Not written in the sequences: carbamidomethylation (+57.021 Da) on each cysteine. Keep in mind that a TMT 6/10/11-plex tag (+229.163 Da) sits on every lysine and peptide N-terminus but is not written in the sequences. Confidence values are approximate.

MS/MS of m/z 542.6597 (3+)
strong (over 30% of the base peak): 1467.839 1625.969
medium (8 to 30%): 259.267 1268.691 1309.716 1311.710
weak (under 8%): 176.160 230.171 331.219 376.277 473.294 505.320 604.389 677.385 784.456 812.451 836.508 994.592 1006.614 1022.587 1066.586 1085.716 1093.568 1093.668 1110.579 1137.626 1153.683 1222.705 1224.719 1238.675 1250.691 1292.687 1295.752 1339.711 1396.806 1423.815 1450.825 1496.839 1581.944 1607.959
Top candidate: not identified
Measured neutral mass: 1624.957 Da

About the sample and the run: Sample from Bacillus subtilis PY79. Sample conditions: strain: PY79; material: mature spores; extract: high pH reversed-phase peptide fraction; fraction: 6. Digestion enzyme: trypsin. The instrument used was Orbitrap Fusion.